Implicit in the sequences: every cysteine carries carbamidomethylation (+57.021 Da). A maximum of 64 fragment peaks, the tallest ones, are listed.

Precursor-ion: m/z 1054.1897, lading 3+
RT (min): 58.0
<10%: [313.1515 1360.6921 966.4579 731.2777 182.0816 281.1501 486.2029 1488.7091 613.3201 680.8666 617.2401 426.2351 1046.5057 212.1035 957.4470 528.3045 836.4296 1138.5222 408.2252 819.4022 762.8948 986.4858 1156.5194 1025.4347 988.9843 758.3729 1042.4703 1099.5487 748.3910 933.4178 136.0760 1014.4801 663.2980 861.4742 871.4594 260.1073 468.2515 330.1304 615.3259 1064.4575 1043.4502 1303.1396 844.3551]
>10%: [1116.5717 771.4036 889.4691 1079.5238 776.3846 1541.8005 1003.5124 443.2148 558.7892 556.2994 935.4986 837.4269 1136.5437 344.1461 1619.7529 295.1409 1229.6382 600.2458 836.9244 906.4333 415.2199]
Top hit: LDDVLGYINPEMQMPNTLPLSSSHLNVY
Conf.: 99%
Calculated mass: 3159.5257 Da
Share of listed intensity explained: 78%
Protein: Transcription factor EB (TFEB, P19484)
Order not shown by the fragments: L1-D3, P10-Q13, P15-T17, P19-L20, S22-N26
Ions assigned:
182.0816 → y1
281.1501 → y2
819.4022 → y7
906.4333 → y8
1116.5717 → y10
558.7892 → y10++
615.3259 → y11++
1541.8005 → y14
771.4036 → y14++
836.9244 → y15++
1079.5238 → y19++
1136.5437 → y20++
1303.1396 → y23++
344.1461 → b3
443.2148 → b4
556.2994 → b5
613.3201 → b6
776.3846 → b7
889.4691 → b8
1003.5124 → b9
1488.7091 → b13
1619.7529 → b14
1099.5487 → y10-NH3
762.8948 → y14-NH3++
758.3729 → b7-H2O
871.4594 → b8-H2O
986.4858 → b9-NH3
415.2199 → a4
528.3045 → a5
748.3910 → a7
861.4742 → a8
212.1035 → int. NP
260.1073 → int. MQ
295.1409 → int. PNT-H2O
313.1515 → int. PNT
330.1304 → int. DDV
426.2351 → int. PNTL
486.2029 → int. PEMQ
617.2401 → int. PEMQM
136.0760 → Y immonium
837.4269 → y15++ M+1

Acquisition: The specimen is from Homo sapiens. Which fragmentation method? HCD.